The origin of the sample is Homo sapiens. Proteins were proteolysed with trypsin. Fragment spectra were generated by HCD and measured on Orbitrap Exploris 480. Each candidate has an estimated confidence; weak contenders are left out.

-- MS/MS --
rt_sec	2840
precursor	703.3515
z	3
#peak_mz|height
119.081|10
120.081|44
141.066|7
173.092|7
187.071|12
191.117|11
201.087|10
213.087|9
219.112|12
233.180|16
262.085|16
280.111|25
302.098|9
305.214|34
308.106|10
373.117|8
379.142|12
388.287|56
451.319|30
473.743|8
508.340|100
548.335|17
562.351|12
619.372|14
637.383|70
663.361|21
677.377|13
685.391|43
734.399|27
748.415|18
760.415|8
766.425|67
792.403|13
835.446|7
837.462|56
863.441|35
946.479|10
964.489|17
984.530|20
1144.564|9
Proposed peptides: {"ADDK[TMTpro]ETC[Carbamidomethyl]FAEEGK[TMTpro]": 0.99}
PTMs: a TMTpro tag on K4, carbamidomethylation on C7 and a TMTpro tag on K13 | Molecular formula: C77[13C]14H144N18[15N]4O32S | Error: -2.9 ppm | Bond coverage: 11 of 12 | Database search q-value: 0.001 | Organism: Homo sapiens | Measured neutral mass: 2107.033 Da | Order taken from the database: A1-D2
Assigned peaks: {"y2": 508.340, "y3": 637.383, "y4": 766.425, "y5": 837.462, "immonium F": 120.081, "b5": 863.441, "intact tag": 305.214, "y1": 451.319, "b4": 734.399, "int C[Carbamidomethyl]F-CO": 280.111, "int DDK[TMTpro]": 663.361, "y6": 984.530, "y4-H2O": 748.415, "int DK[TMTpro]": 548.335, "b6": 964.489, "int TC[Carbamidomethyl]": 262.085, "y3-H2O": 619.372, "int DK[TMTpro]E": 677.377, "int DDK[TMTpro]E": 792.403, "int C[Carbamidomethyl]FA": 379.142, "b2": 187.071, "int FA": 219.112, "int K[TMTpro]E": 562.351, "int FA-CO": 191.117, "b6-H2O": 946.479, "int C[Carbamidomethyl]F": 308.106, "int AE": 201.087, "b3": 302.098, "y7": 1144.564, "b6-H2O++": 473.743, "int AE-CO": 173.092, "a5": 835.446}